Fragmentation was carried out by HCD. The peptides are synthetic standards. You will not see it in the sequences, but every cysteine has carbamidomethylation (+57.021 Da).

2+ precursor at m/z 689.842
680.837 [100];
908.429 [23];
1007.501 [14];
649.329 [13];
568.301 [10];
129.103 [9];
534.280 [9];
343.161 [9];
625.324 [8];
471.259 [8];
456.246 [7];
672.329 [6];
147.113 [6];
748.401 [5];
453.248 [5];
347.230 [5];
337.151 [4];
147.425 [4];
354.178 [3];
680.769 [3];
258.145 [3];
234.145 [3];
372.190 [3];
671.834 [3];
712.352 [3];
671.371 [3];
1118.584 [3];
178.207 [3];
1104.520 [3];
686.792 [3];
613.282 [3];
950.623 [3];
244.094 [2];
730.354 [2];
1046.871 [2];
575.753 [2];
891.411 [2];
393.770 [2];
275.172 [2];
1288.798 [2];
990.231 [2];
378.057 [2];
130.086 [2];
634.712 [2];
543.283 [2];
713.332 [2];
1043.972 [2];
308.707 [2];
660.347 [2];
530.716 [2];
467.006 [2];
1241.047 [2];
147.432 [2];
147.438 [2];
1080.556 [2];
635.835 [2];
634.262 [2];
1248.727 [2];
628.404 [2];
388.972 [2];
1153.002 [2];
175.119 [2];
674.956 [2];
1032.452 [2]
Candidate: ENKVCVSTWQK [confident]
Formula: C59H95N17O19S; Theoretical neutral mass: 1377.6711 Da; Bond coverage: 8 of 10; Observed mass: 1377.669 Da; Residues the ladder does not order: S7-W9
Annotated peaks: [(680.837, "p-H2O^2"), (908.429, "y7"), (1007.501, "y8"), (649.329, "y5"), (568.301, "y9^2"), (129.103, "y1-H2O"), (625.324, "y10^2"), (471.259, "b4"), (147.113, "y1"), (748.401, "y6"), (453.248, "b4-H2O"), (354.178, "b3-H2O"), (258.145, "y2-NH3"), (372.190, "b3"), (712.352, "b6-H2O"), (1118.584, "y9-NH3"), (1104.520, "b9"), (613.282, "b5-H2O"), (244.094, "b2"), (730.354, "b6"), (891.411, "y7-NH3"), (275.172, "y2"), (130.086, "y1-NH3"), (713.332, "b6-NH3")]